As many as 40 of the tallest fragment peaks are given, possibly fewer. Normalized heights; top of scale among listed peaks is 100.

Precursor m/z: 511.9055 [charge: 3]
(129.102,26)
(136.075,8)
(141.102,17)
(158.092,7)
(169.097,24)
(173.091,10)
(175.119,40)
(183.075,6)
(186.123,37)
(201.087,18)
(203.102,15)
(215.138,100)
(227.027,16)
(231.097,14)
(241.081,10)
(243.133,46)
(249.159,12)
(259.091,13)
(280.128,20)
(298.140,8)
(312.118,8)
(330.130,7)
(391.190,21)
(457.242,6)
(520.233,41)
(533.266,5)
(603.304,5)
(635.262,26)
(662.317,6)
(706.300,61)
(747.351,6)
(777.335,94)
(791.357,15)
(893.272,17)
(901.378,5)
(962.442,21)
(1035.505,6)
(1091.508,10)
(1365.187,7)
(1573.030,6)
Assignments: y1-NH3 at 158.092; int. EA-CO at 173.091; y1 at 175.119; int. EA-H2O at 183.075; int. EA at 201.087; a2 at 215.138; int. EE-CO at 231.097; int. EE-H2O at 241.081; b2 at 243.133; int. EE at 259.091; int. EEA-H2O at 312.118; int. EEA at 330.130; y3 at 391.190; int. AEK[Carbamidomethyl]A at 457.242; y4 at 520.233; y5 at 635.262; y6 at 706.300; y7 at 777.335; y8 at 962.442
Putative peptide: LEEAEK[Carbamidomethyl]AADESER [high]
Elemental formula: C61H100N18O28 | Precursor error: -0.5 ppm | Matched intensity: 67% | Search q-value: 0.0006 | Order taken from the database: L1-E2, E3-E5, S11-E12

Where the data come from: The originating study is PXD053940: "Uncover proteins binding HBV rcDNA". The biological source of the sample is Homo sapiens. Conditions of this sample: strain: HepG2-NTCP-K7; material: cell extract; time: 5 min; extract: streptavidin bead pull-down, urea elution. Digested with trypsin. The fragmentation method was HCD, and the measurements were made on Orbitrap Exploris 480.